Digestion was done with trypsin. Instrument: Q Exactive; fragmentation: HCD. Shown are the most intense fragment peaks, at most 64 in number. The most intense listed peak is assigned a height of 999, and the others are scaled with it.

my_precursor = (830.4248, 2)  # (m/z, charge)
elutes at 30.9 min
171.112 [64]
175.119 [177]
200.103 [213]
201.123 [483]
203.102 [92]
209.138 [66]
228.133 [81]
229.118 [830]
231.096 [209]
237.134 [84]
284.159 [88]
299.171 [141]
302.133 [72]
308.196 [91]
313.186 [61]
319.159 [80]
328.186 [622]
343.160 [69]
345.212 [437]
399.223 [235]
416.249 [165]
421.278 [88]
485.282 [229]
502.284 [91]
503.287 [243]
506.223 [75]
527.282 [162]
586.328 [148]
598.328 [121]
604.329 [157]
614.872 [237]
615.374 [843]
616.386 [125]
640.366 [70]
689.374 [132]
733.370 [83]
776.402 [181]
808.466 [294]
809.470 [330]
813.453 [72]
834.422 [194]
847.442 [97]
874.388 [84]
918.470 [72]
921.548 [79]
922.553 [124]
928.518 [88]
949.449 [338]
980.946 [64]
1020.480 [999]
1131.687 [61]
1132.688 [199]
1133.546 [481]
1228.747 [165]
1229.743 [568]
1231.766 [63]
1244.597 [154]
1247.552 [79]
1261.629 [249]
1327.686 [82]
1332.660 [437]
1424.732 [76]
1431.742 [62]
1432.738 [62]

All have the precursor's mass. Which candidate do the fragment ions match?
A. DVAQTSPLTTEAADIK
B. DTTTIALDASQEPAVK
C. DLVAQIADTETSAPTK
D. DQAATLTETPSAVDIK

Choice C (DLVAQIADTETSAPTK).

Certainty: secure, 99%
Fragment assignments:
171.112 → int VA
200.103 → int AQ
201.123 → a2
229.118 → b2
299.171 → int VAQ
313.186 → int AQI
328.186 → b3
345.212 → y3
399.223 → b4
416.249 → y4
503.287 → y5
527.282 → b5
604.329 → y6
640.366 → b6
733.370 → y7
834.422 → y8
949.449 → y9
1020.480 → y10
1244.597 → b12
1261.629 → y12
1332.660 → y13
1431.742 → y14
1432.738 → y14 isotope
Apparently also in the isolation window: TEAQPPILPLPPQTR (2+), giving y1 175.119, b2 231.096, b3 302.133, y5 598.328, y7 808.466, y8 921.548, y10 1131.687, y11 1228.747